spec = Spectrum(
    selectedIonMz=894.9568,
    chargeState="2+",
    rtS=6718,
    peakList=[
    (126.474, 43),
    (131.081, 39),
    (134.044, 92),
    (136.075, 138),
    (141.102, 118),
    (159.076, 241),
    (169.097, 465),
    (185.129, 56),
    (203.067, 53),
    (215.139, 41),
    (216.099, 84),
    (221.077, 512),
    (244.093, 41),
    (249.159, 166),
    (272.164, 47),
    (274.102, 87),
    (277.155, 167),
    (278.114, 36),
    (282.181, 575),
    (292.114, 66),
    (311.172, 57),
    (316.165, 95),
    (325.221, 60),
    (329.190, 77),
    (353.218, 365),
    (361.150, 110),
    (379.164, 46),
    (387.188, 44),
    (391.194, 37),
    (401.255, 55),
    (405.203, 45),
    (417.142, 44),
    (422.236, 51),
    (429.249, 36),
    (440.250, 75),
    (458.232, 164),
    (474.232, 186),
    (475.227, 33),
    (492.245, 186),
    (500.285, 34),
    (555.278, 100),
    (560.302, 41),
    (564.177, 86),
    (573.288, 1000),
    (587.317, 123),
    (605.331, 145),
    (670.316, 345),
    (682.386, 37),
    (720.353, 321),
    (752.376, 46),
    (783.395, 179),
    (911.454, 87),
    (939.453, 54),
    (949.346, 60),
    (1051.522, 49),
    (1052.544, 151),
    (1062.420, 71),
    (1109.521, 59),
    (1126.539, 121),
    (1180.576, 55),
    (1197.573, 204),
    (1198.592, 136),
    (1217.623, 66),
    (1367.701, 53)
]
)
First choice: IYNTLYTSLFPALASD (prob. 0.99)
PTMs: none; Molecular formula: C84H125N17O26; Calculated mass: 1787.8982 Da; Mass error: +0.5 ppm; Protein: Thioredoxin-like fold domain-containing protein (SMACR_05813, A0A8S8ZGF2); Protein positions: 45-60; Taxon: Sordaria macrospora; Peptide ends: one end was not made by the enzyme; Order taken from the database: I1-Y2, Y6-L9, P11-A12
Interpreted peaks: y6 573.288, int. PAL 282.181, y2 221.077, int. PA 169.097, int. PALA 353.218, y7 720.353, int. AS 159.076, b4-H2O 474.232, b4 492.245, b2 277.155, a2 249.159, b9-NH3 1052.544, b5 605.331, Y immonium 136.075, b5-H2O 587.317, int. PA-CO 141.102, int. YNT-H2O 361.150, y6-H2O 555.278, int. FPA 316.165, y1 134.044, y3-H2O 274.102, int. NT 216.099, int. PALAS 440.250, y3 292.114, int. AL 185.129, b8-NH3 939.453, b12-NH3 1367.701, y2-H2O 203.067, int. YNT 379.164, y4 405.203, y4-H2O 387.188, int. TL 215.139, int. AS-CO 131.081, b3 391.194, int. LFPA 429.249, int. YN 278.114

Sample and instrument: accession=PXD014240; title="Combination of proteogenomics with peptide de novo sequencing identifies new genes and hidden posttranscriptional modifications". Organism: Sordaria macrospora. Sample conditions: strain: R19027 (wild type); genotype: wild type; genome: PRJNA391581; material: mycelium; time: 7 days; medium: BMM liquid medium; method: trypsin digestion, pH 8. Peptides were generated by digestion with trypsin.